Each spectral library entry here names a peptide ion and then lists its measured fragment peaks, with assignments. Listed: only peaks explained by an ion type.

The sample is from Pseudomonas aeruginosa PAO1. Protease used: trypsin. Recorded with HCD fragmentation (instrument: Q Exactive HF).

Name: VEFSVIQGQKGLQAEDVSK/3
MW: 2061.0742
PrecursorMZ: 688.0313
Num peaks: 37
120.08 20 imm. F
129.10 17 y1-H2O+
130.09 7 y1-NH3+
147.11 13 y1+
201.12 68 a2+
207.11 4 internal FS-CO
229.12 74 b2+
234.14 16 y2+
235.11 4 internal FS
242.15 5 internal IQ
316.17 11 internal FSV-H2O
333.21 8 y3+
334.18 4 internal FSV
376.19 6 b3+
445.21 10 b4-H2O+
448.24 4 y4+
463.22 6 b4+
537.79 4 y10++
544.28 5 b5-H2O+
577.28 5 y5+
630.33 20 y12++
648.32 8 y6+
685.36 7 y13-H2O++
685.85 15 y13-NH3++
694.36 16 y13++
750.90 50 y14++
776.38 8 y7+
800.44 22 y15++
843.95 41 y16++
908.98 7 y17-NH3++
917.49 100 y17++
946.49 15 y9+
973.51 6 y18-NH3++
982.01 19 y18++
1074.58 5 y10+
1259.66 11 y12+
1387.72 5 y13+
Confidence in the match: firm

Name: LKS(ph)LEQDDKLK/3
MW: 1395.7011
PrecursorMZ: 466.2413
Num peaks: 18
129.10 100 y1-H2O+
130.09 11 y1-NH3+
147.11 19 y1+
242.19 10 b2+
252.16 15 y4++
260.20 9 y2+
311.21 35 b3-H3PO4+
365.19 6 y6-NH3++
388.29 6 y3+
433.58 29 precursor-H3PO4+++
503.32 9 y4+
522.27 63 b4+
529.28 28 y9-H3PO4++
553.33 7 b5-H3PO4+
593.33 31 y10-H3PO4++
618.35 17 y5+
642.31 6 y10++
746.40 9 y6+
Confidence in the match: firm

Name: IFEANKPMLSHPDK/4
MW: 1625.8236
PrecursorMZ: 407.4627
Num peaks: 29
110.07 21 imm. H
120.08 100 imm. F
129.10 38 y1-H2O+
130.09 7 y1-NH3+
147.11 15 y1+
173.09 5 internal EA-CO
173.13 7 internal LS-CO
201.09 3 internal EA
201.12 3 internal LS
213.09 3 internal PD
233.16 21 a2+
243.15 5 internal NK
249.12 26 internal FE-CO
261.16 6 b2+
277.12 11 internal FE
359.19 20 y3+
413.22 5 y11+++
462.73 10 y8++
496.25 7 y4+
505.25 9 y13+++
526.78 5 y9++
583.28 9 y5+
583.80 3 y10++
619.32 19 y11++
674.84 7 b12-NH3++
683.84 16 y12++
696.36 9 y6+
827.41 4 y7+
924.46 28 y8+
Confidence in the match: firm